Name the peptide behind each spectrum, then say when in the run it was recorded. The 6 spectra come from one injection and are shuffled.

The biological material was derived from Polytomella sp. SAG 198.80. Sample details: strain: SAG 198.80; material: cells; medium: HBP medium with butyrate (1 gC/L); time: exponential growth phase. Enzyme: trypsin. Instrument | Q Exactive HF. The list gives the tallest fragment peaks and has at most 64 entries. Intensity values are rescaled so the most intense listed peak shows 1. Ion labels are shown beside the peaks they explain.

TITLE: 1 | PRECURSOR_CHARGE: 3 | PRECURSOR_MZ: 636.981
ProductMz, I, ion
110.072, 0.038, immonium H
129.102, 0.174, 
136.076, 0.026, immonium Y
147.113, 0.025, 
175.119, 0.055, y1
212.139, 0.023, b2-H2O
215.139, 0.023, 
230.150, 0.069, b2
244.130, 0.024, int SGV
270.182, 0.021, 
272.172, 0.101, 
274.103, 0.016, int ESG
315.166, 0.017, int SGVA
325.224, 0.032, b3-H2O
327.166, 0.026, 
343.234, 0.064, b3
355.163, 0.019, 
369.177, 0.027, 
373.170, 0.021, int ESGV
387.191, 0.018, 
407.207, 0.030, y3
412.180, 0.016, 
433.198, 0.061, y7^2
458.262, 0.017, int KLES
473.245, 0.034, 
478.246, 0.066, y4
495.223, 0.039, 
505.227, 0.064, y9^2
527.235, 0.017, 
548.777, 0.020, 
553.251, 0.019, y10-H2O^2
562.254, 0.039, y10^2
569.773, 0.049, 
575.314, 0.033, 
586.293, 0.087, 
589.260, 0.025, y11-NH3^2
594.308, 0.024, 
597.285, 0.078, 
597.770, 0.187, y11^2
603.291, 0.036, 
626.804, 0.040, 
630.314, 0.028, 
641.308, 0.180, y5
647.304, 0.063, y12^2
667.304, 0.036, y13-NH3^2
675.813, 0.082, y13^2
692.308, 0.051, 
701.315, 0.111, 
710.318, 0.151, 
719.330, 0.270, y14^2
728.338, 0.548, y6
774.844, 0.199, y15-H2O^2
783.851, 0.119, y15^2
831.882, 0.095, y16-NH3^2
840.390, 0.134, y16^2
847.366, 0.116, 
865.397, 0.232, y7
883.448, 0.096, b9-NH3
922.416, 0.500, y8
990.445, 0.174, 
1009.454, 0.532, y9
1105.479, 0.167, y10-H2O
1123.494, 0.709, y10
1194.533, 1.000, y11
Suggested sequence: TKLESGVANSGHSYAMTR
Probability correct: 99%
Eluted at 11.4 min

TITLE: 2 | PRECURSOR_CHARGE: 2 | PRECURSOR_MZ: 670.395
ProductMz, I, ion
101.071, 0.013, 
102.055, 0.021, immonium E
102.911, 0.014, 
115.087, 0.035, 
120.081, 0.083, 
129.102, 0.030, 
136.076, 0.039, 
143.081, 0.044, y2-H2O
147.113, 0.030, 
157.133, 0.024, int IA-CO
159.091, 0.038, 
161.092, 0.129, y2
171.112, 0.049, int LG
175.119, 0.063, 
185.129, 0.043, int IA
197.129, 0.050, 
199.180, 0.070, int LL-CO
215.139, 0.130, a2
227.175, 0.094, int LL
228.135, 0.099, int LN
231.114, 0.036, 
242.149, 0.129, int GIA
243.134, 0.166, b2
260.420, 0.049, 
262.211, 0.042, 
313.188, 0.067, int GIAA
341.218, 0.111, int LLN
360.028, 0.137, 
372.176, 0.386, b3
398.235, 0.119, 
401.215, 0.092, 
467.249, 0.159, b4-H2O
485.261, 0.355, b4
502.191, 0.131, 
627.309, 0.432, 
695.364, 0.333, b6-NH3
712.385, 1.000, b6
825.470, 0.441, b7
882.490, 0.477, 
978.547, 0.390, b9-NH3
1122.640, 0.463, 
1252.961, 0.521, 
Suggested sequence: IEELLNILGIAAA
Probability correct: 99%
Eluted at 66.3 min

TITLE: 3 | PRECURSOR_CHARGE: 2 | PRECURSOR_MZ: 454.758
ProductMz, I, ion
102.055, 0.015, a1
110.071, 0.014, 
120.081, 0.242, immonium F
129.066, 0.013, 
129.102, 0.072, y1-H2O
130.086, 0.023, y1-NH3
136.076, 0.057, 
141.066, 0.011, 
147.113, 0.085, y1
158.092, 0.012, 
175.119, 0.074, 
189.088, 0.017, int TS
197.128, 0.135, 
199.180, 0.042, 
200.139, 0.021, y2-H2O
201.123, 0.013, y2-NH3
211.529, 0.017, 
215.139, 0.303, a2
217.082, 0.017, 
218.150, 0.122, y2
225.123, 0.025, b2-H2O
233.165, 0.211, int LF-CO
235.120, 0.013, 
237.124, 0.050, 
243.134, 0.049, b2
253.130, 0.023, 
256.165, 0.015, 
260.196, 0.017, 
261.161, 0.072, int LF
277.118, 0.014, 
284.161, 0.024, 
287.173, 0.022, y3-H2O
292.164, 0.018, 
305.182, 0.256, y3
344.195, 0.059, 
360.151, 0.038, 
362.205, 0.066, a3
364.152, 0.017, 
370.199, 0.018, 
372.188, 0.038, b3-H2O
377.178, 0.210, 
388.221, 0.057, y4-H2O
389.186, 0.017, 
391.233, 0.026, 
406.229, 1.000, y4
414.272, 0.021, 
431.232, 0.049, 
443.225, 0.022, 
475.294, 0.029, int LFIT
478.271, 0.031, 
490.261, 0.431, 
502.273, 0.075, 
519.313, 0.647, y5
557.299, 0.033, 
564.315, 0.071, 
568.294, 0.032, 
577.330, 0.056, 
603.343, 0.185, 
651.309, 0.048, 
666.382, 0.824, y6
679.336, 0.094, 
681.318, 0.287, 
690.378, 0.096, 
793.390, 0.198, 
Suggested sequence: ELFITSAK
Probability correct: 99%
Eluted at 21.6 min

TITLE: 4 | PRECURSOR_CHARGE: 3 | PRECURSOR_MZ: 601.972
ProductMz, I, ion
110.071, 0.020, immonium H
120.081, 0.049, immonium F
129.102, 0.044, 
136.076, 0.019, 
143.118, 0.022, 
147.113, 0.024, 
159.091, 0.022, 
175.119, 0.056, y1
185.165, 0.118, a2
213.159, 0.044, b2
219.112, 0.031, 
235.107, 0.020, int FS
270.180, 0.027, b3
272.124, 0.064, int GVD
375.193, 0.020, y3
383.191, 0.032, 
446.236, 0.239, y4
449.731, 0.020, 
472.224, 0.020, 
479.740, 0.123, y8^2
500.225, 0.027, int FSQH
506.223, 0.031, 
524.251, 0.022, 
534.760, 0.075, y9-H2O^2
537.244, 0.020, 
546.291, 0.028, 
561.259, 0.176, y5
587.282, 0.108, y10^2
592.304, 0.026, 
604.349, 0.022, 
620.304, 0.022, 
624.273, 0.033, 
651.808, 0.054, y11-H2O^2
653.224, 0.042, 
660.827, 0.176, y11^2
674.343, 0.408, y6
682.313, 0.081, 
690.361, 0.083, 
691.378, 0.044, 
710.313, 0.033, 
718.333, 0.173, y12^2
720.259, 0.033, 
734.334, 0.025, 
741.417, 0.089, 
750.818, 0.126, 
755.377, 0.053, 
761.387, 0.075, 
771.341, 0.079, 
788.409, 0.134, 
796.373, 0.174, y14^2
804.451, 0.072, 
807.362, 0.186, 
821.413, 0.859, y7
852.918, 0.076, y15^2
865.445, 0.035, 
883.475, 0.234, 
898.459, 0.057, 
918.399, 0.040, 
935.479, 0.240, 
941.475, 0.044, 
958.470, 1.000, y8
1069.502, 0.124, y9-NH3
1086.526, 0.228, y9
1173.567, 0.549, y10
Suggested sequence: VLGVDFSQHFIDAAER
Probability correct: 99%
Eluted at 40.6 min

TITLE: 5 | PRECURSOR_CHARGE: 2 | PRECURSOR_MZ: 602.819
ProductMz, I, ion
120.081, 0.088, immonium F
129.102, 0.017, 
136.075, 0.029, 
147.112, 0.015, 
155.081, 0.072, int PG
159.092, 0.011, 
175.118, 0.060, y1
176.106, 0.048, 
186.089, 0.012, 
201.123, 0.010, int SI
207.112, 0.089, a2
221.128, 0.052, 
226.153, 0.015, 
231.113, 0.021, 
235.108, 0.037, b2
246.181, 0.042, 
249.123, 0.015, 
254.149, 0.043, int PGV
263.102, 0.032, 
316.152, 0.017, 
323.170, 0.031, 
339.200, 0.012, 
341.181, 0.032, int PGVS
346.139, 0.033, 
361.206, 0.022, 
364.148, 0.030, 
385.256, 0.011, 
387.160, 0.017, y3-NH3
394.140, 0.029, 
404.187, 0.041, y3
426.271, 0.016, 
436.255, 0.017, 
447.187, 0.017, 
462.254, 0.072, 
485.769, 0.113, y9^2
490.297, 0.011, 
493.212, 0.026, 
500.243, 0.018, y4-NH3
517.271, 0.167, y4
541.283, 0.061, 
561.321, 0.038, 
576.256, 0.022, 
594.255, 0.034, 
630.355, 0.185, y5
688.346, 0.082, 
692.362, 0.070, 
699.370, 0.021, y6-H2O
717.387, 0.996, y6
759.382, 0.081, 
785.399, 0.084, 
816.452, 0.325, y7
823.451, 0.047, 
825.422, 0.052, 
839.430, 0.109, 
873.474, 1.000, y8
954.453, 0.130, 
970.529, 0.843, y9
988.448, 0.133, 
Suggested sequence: SFPGVSIINDR
Probability correct: 99%
Apparently also in the isolation window: FTDFMVTDVK, charge 2, m/z 601.79; its peaks: 147.112 y1, 246.181 y2, 249.123 b2, 361.206 y3, 364.148 b3, 462.254 y4, 561.321 y5, 692.362 y6, 839.430 y7, 954.453 y8
Eluted at 33.1 min

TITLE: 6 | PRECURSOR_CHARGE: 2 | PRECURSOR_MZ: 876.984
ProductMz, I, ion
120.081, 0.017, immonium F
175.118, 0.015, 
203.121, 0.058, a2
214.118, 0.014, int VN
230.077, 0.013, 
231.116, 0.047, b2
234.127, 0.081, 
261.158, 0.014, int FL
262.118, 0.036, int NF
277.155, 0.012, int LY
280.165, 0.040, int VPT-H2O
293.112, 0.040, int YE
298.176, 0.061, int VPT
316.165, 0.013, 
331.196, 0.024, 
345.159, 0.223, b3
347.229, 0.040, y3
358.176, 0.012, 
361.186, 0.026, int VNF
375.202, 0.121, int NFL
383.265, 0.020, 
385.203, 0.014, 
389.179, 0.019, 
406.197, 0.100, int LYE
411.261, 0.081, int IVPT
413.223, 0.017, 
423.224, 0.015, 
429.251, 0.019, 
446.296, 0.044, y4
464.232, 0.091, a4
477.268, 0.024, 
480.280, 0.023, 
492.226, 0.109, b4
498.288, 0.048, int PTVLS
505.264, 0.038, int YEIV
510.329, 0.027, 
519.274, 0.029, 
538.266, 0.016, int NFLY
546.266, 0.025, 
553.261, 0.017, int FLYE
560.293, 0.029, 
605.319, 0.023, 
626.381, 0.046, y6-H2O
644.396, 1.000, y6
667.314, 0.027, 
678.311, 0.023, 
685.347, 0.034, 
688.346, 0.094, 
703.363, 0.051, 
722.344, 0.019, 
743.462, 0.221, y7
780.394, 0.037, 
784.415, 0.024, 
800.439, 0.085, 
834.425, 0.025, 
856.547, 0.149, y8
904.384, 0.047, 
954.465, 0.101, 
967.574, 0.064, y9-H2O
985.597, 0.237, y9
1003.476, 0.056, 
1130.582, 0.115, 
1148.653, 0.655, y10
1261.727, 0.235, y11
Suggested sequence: MVNFLYEIVPTVLSK
Probability correct: 99%
Eluted at 64.2 min